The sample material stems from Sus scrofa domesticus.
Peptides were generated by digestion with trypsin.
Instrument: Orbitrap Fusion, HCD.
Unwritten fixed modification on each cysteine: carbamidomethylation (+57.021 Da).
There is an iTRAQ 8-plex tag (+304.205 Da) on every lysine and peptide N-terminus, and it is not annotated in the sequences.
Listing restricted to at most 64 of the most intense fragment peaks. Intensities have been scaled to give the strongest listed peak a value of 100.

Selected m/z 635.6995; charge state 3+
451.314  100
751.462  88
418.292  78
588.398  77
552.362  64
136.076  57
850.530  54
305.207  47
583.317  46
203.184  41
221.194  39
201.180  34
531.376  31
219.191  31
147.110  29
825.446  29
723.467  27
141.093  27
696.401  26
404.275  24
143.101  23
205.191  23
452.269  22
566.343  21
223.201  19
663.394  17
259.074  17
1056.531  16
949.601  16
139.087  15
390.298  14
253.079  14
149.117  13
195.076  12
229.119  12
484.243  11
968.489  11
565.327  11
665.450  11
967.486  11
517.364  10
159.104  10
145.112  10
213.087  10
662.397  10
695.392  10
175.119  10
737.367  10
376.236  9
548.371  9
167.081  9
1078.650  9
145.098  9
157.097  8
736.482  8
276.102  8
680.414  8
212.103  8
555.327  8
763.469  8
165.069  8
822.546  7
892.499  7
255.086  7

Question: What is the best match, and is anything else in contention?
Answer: IIGYVVEM[Oxidation]QTK
ID confidence: 0.99

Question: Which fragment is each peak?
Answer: 451.314 (y1) | 552.362 (y2) | 680.414 (y3) | 418.292 (b1) | 531.376 (b2) | 588.398 (b3) | 751.462 (b4) | 850.530 (b5) | 949.601 (b6) | 1078.650 (b7) | 662.397 (y3-H2O) | 663.394 (y3-NH3) | 892.499 (y5-CH4SO) | 390.298 (a1) | 723.467 (a4) | 229.119 (int(VE)) | 276.102 (int(M[Oxidation]Q)) | 136.076 (immonium Y)